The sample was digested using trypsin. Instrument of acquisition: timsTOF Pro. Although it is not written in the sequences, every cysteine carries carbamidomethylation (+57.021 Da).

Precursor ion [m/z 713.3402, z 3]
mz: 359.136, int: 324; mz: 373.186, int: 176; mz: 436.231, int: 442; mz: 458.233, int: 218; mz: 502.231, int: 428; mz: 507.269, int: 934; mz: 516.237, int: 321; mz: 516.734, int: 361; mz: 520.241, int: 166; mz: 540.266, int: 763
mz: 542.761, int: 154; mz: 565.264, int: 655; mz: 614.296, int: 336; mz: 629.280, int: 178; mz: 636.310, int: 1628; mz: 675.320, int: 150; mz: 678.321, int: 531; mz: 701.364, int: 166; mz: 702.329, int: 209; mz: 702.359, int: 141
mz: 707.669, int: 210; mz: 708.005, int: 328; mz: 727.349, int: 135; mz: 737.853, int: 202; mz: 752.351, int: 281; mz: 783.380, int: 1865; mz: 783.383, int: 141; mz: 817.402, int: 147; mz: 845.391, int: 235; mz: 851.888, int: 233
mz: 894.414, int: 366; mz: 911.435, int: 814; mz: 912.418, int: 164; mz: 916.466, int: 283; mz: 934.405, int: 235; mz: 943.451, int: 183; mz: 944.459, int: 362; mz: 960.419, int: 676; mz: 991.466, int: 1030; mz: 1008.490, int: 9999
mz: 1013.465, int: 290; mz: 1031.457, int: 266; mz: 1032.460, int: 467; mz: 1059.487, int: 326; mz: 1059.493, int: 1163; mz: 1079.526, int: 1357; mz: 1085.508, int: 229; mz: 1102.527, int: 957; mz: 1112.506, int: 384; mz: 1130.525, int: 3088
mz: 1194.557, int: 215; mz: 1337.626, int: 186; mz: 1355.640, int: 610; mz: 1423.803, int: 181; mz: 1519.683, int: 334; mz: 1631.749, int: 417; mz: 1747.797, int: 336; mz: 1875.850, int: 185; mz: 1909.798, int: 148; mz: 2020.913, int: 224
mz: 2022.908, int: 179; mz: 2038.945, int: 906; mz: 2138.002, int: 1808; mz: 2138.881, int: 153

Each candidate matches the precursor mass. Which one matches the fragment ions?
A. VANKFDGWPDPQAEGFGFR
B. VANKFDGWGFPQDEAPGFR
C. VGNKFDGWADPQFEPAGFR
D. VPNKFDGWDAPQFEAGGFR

D, peptide VPNKFDGWDAPQFEAGGFR.

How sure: high, 99%
Peak labels: internal-DGW = 359.136 | internal-PQF = 373.186 | y4 = 436.231 | internal-PQFE = 502.231 | y5 = 507.269 | y10++ = 540.266 | b11++ = 614.296 | y6 = 636.310 | b12++ = 678.321 | b6 = 701.364 | precursor-NH3+++ = 707.669 | precursor-NH3+++ isotope = 708.005 | y7 = 783.380 | b15++ = 851.888 | y8-NH3 = 894.414 | y8 = 911.435 | a8 = 916.466 | b8 = 944.459 | y9-NH3 = 991.466 | y9 = 1008.490 | b9 = 1059.487 | y10 = 1079.526 | a10 = 1102.527 | b10-H2O = 1112.506 | b10 = 1130.525 | y11 = 1194.557 | b12-H2O = 1337.626 | b12 = 1355.640 | b14 = 1631.749 | y18-H2O = 2020.913 | y18 = 2038.945 | precursor = 2138.002
Probable co-eluting peptide: LFQDLGIEGDRFDPENDR (3+), giving y13 = 1519.683 | y15 = 1747.797 | y16 = 1875.850 | y17 = 2022.908